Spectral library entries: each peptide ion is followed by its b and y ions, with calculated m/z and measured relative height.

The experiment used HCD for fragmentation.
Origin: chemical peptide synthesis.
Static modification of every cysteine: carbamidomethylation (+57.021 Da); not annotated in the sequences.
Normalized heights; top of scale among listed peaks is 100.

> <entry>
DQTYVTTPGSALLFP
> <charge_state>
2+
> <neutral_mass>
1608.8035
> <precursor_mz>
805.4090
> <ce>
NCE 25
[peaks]
[116.071, 79] "y1"
[244.093, 36] "b2"
[263.139, 100] "y2"
[345.140, 27] "b3"
[508.204, 21] "b4"
[607.272, 34] "b5"
[708.320, 18] "b6"
[801.451, 55] "y8"
[809.368, 26] "b7"
[902.498, 6] "y9"
[1003.546, 12] "y10"
[1121.511, 22] "b11"
[1234.595, 30] "b12"
[1347.679, 22] "b13"
[1494.747, 6] "b14"

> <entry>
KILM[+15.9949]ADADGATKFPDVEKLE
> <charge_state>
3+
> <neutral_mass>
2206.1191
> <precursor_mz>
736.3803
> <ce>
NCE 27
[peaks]
[148.060, 81] "y1"
[242.186, 28] "b2"
[261.145, 47] "y2"
[389.239, 28] "y3"
[415.219, 12] "y7^2+"
[488.753, 22] "y8^2+"
[552.800, 16] "y9^2+"
[667.354, 28] "y12^2+"
[688.370, 19] "b6"
[689.855, 81] "b13^2+"
[732.377, 16] "y6"
[795.895, 34] "b15^2+"
[829.430, 94] "y7"
[874.434, 34] "b8"
[909.951, 62] "b17^2+"
[926.935, 25] "y17^2+"
[973.998, 100] "b18^2+"
[976.499, 56] "y8"
[983.477, 37] "y18^2+"
[1002.492, 34] "b10"
[1030.540, 28] "b19^2+"
[1040.019, 19] "y19^2+"
[1103.540, 25] "b11"

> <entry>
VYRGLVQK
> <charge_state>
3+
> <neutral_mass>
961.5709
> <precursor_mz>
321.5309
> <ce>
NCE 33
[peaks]
[147.113, 36] "y1"
[275.171, 7] "y2"
[350.727, 4] "y6^2+"
[374.240, 4] "y3"
[419.240, 3] "b3"
[432.259, 19] "y7^2+"
[476.262, 5] "b4"
[589.346, 100] "b5"
[688.414, 2] "b6"

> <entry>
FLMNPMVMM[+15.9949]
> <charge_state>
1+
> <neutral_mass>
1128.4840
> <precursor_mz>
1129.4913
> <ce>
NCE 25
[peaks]
[166.053, 5] "y1"
[261.160, 7] "b2"
[297.094, 8] "y2"
[392.200, 2] "b3"
[396.162, 5] "y3"
[506.243, 10] "b4"
[603.296, 6] "b5"
[624.255, 100] "y5"
[734.336, 16] "b6"
[738.298, 14] "y6"
[833.405, 40] "b7"
[964.445, 18] "b8"

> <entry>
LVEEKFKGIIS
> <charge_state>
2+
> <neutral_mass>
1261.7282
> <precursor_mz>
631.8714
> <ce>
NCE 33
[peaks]
[106.050, 5] "y1"
[213.160, 100] "b2"
[219.134, 48] "y2"
[342.202, 18] "b3"
[396.753, 2] "y7^2+"
[461.274, 5] "y8^2+"
[466.266, 7] "b8^2+"
[471.245, 8] "b4"
[517.334, 11] "y5"
[522.808, 16] "b9^2+"
[525.795, 18] "y9^2+"
[575.329, 25] "y10^2+"
[579.350, 7] "b10^2+"
[599.340, 4] "b5"
[664.403, 15] "y6"
[746.408, 7] "b6"
[792.498, 14] "y7"
[874.503, 4] "b7"
[921.540, 13] "y8"
[931.525, 15] "b8"
[1044.609, 29] "b9"
[1050.583, 34] "y9"
[1149.651, 3] "y10"